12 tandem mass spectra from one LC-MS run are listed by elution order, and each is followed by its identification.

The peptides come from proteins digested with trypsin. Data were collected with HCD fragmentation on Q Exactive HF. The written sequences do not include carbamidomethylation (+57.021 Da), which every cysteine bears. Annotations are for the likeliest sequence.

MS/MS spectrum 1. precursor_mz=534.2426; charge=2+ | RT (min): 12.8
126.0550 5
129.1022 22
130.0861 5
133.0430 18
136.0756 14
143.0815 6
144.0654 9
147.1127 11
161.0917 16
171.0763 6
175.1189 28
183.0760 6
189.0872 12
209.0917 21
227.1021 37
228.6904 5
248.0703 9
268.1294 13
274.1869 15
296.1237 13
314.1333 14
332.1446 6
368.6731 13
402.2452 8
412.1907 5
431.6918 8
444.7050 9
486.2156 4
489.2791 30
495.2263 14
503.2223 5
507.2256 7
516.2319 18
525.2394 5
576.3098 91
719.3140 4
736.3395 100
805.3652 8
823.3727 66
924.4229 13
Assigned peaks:
ion	m/z
y1	175.1189
y2	274.1869
y3	402.2452
y4	489.2791
y5	576.3098
y6	736.3395
y6++	368.6731
y7	823.3727
y7++	412.1907
y8	924.4229
b1	144.0654
b3	332.1446
y6-NH3	719.3140
y7-H2O	805.3652
b2-H2O	227.1021
b3-H2O	314.1333
prec-H2O++	525.2394
internal-TS-CO	161.0917
internal-TS-H2O	171.0763
internal-TS	189.0872
internal-SC	248.0703
Imm-C(cam)	133.0430
Assignment: [Acetyl]-TTSCSSQVR 0.99

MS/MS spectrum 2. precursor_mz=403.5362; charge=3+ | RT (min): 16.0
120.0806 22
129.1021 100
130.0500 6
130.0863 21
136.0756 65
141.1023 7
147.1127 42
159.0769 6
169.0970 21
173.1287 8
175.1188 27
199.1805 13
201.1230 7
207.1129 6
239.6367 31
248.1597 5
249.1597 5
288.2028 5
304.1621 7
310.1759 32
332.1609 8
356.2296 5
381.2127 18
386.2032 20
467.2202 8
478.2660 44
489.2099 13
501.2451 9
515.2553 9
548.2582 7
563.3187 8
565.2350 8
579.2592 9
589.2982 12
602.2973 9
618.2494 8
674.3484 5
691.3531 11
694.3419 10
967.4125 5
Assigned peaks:
ion	m/z
y1	147.1127
y2	310.1759
y3	381.2127
y4	478.2660
y4++	239.6367
y8	967.4125
y9++	548.2582
b3	356.2296
b5	602.2973
y1-H2O	129.1021
y1-NH3	130.0863
y5-H2O	589.2982
internal-PA-CO	141.1023
internal-PA	169.0970
internal-PAY	332.1609
internal-KNMD	489.2099
Imm-Y	136.0756
Assignment: IKNMDEPAYK 0.99

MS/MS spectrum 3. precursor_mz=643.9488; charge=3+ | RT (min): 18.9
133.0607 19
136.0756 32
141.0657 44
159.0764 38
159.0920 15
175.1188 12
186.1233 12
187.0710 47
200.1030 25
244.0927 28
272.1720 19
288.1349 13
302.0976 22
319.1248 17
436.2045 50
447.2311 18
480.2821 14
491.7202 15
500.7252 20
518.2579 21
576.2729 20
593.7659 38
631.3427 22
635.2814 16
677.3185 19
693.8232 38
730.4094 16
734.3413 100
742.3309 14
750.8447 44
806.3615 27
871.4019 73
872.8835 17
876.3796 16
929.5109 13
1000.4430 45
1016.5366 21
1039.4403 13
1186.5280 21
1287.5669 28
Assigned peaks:
ion	m/z
y1	175.1188
y4	447.2311
y5	576.2729
y6	677.3185
y7	734.3413
y8	871.4019
y8++	436.2045
y9	1000.4430
y9++	500.7252
y10	1186.5280
y10++	593.7659
y11	1287.5669
y12++	693.8232
y13++	750.8447
b2	187.0710
b3	302.0976
y9-H2O++	491.7202
y11-H2O++	635.2814
y13-NH3++	742.3309
y14-NH3++	806.3615
a2	159.0764
internal-DQ	244.0927
internal-TW	288.1349
Imm-W	159.0920
Assignment: ADDQNVTWEHGTEANSR 0.99

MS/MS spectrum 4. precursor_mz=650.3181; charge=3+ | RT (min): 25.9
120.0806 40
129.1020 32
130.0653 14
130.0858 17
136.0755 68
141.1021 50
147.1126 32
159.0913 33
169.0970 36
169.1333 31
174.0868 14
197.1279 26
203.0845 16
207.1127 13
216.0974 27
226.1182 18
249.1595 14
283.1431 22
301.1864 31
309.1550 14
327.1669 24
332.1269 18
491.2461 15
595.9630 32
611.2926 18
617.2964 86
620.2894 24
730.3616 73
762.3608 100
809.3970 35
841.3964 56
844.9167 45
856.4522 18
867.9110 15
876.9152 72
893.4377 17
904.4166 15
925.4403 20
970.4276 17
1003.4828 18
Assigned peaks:
ion	m/z
y1	147.1126
y7	904.4166
y8	1003.4828
y12++	762.3608
y14++	841.3964
y15++	876.9152
y16++	925.4403
y16+++	617.2964
b2	197.1279
y1-H2O	129.1020
y1-NH3	130.0858
y12-CH4SO++	730.3616
y14-CH4SO++	809.3970
y15-CH4SO++	844.9167
y15-H2O++	867.9110
y16-CH4SO++	893.4377
a2	169.1333
internal-PAG	226.1182
internal-PAGT	327.1669
Imm-Y	136.0755
Assignment: VPAGTPM[Oxidation]YLVNRDENEK 0.90

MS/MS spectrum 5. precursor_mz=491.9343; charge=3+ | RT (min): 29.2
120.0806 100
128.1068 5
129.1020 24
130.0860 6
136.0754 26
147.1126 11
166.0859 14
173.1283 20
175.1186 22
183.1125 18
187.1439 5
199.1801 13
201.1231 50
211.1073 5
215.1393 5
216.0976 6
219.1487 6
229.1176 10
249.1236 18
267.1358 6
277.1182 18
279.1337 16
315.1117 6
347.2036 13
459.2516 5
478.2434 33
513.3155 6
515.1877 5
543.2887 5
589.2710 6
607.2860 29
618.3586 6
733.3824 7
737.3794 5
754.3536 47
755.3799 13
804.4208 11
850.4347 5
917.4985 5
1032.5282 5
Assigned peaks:
ion	m/z
y1	175.1186
y5	618.3586
y6	733.3824
y7	804.4208
y8	917.4985
y8++	459.2516
y9	1032.5282
y4-H2O	513.3155
a2	199.1801
Assignment: ILNTDLADSKIDR 0.90

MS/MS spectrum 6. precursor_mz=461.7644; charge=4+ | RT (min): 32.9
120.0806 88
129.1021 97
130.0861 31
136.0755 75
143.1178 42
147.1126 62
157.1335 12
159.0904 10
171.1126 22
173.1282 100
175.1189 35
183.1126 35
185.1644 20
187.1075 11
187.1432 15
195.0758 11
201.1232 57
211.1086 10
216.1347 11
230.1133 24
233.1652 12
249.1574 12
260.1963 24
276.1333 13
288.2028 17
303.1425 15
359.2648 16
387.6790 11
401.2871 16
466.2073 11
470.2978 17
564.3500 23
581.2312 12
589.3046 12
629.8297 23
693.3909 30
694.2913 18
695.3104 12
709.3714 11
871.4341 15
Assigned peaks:
ion	m/z
y1	147.1126
y2	260.1963
y3	359.2648
b2	201.1232
b11++	629.8297
y1-H2O	129.1021
y1-NH3	130.0861
y4-NH3	470.2978
b2-H2O	183.1126
a2	173.1282
Assignment: SLSKEELKEVDVQVLK 0.90

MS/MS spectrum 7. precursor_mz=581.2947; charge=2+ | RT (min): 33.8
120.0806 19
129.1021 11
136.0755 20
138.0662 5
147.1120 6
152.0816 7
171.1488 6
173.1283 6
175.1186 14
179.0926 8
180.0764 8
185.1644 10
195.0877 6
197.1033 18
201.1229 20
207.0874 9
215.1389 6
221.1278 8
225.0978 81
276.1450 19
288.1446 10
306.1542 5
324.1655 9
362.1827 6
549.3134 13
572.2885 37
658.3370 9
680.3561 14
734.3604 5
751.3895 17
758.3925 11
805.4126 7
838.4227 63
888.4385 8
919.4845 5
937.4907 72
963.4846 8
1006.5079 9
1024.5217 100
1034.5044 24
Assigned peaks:
ion	m/z
y1	175.1186
y5	549.3134
y6	680.3561
y7	751.3895
y8	838.4227
y9	937.4907
y10	1024.5217
b2	225.0978
b3	324.1655
y3-NH3	362.1827
y7-NH3	734.3604
y9-H2O	919.4845
y10-H2O	1006.5079
b2-H2O	207.0874
b3-H2O	306.1542
a2	197.1033
prec-H2O++	572.2885
Imm-F	120.0806
Assignment: HSVSAMGLFGR 0.99

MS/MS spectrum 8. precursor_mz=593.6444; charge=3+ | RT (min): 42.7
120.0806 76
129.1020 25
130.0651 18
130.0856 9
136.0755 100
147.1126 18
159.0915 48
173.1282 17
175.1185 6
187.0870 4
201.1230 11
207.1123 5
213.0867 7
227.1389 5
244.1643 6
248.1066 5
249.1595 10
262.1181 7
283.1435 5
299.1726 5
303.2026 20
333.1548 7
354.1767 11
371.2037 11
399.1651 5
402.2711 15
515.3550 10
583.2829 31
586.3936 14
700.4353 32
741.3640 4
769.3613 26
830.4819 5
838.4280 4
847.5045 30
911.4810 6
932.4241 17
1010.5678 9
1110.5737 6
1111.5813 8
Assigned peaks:
ion	m/z
y1	147.1126
y3	303.2026
y4	402.2711
y5	515.3550
y6	586.3936
y7	700.4353
y8	847.5045
y9	1010.5678
b4	371.2037
b6	583.2829
b7	769.3613
b8	932.4241
y1-H2O	129.1020
y1-NH3	130.0856
y8-NH3	830.4819
b3-H2O++	120.0806
b4-NH3	354.1767
b6-H2O++	283.1435
a7	741.3640
internal-PD	213.0867
internal-FN	262.1181
internal-NAL	299.1726
internal-FNA	333.1548
internal-PDW	399.1651
Imm-Y	136.0755
Imm-W	159.0915
Assignment: KAGNPDWYFNALVGVK 0.99

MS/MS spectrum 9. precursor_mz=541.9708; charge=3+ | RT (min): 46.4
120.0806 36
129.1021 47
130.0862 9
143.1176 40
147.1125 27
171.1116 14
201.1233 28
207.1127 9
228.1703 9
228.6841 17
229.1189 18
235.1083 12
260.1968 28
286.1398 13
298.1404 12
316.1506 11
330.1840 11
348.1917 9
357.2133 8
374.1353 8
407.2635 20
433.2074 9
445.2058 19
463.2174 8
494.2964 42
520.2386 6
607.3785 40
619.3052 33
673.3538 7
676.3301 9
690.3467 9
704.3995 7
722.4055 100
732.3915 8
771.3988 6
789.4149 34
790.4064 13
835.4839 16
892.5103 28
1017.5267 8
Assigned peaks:
ion	m/z
y1	147.1125
y2	260.1968
y3	407.2635
y4	494.2964
y5	607.3785
y6	722.4055
y7	835.4839
y8	892.5103
b2	228.1703
b3	357.2133
b5	619.3052
b6	732.3915
b7	789.4149
b9	1017.5267
y1-H2O	129.1021
y1-NH3	130.0862
y6-H2O	704.3995
b7-H2O	771.3988
internal-LG-CO	143.1176
internal-LG	171.1116
internal-LS	201.1233
internal-SF-CO	207.1127
internal-DL	229.1189
internal-SF	235.1083
internal-DLG	286.1398
internal-DLS-H2O	298.1404
internal-DLS	316.1506
internal-LSF	348.1917
internal-FDLG	433.2074
internal-DLSF	463.2174
internal-KEFD	520.2386
Imm-F	120.0806
Assignment: VKEFDLGLDLSFLK 0.99

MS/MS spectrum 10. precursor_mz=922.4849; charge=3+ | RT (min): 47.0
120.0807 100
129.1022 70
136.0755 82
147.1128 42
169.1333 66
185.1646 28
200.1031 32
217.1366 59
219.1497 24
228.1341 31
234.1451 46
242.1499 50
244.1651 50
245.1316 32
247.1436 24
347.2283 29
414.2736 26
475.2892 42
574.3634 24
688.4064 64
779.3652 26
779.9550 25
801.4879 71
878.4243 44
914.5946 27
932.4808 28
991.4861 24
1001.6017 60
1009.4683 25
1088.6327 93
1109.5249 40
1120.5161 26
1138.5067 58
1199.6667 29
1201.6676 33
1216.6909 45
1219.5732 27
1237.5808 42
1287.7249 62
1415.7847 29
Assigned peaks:
ion	m/z
y1	147.1128
y2	234.1451
y3	347.2283
y4	475.2892
y5	574.3634
y6	688.4064
y7	801.4879
y9	1001.6017
y10	1088.6327
y11	1216.6909
y12	1287.7249
y13	1415.7847
b2	245.1316
b10	1009.4683
b11	1138.5067
b12	1237.5808
y1-H2O	129.1022
y11-NH3	1199.6667
b12-H2O	1219.5732
a2	217.1366
internal-QA	200.1031
internal-LN	228.1341
internal-IQ	242.1499
Imm-Y	136.0755
Assignment: LMSEAGGSYLEVIQAQSSLLNVQLSK 0.99

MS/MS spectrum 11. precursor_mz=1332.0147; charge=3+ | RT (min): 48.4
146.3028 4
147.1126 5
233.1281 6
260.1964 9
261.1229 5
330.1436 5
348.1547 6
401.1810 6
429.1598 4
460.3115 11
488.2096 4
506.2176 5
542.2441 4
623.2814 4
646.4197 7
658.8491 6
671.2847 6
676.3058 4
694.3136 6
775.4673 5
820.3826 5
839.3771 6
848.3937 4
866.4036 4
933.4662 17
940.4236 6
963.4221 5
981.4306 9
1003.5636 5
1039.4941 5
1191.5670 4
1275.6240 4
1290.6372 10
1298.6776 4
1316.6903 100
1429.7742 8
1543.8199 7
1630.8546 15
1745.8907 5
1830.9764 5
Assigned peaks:
ion	m/z
y1	147.1126
y2	260.1964
y4	460.3115
y9	1003.5636
y12	1316.6903
y12++	658.8491
y13	1429.7742
y14	1543.8199
y15	1630.8546
y17	1830.9764
b6	623.2814
b9	866.4036
b10	981.4306
b12	1191.5670
b13	1290.6372
y12-H2O	1298.6776
b7-H2O	676.3058
b9-H2O	848.3937
b10-H2O	963.4221
internal-PY-CO	233.1281
internal-PY	261.1229
internal-PYS-H2O	330.1436
internal-PYS	348.1547
internal-PTDD	429.1598
internal-PTDDI	542.2441
internal-PTDDIE	671.2847
Assignment: GIASMYAATDPLVIVDGAPYSASLSNIPTDDIESVTVLK 0.90

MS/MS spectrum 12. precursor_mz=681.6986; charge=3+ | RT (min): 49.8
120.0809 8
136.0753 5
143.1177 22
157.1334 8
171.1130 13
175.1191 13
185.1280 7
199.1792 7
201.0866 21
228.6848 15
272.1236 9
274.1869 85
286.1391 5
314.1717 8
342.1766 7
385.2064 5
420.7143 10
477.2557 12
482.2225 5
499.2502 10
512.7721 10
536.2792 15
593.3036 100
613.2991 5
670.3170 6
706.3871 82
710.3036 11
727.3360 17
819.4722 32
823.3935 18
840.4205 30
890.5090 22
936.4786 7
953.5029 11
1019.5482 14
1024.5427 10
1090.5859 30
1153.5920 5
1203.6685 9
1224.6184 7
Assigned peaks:
ion	m/z
y1	175.1191
y2	274.1869
y4	536.2792
y5	593.3036
y6	706.3871
y7	819.4722
y8	890.5090
y9	1019.5482
y10	1090.5859
y11	1203.6685
b2	171.1130
b3	286.1391
b5	499.2502
b6	613.2991
b7	727.3360
b8	840.4205
b9	953.5029
b10	1024.5427
b11	1153.5920
b12	1224.6184
b5-NH3	482.2225
b7-NH3	710.3036
b8-NH3	823.3935
b9-NH3	936.4786
a2	143.1177
internal-IA-CO	157.1334
internal-IA	185.1280
internal-AE	201.0866
internal-AEA	272.1236
internal-IAE	314.1717
internal-NNI	342.1766
internal-IAEA	385.2064
Imm-F	120.0809
Assignment: AVDNVNNIIAEAIIGFDVR 0.99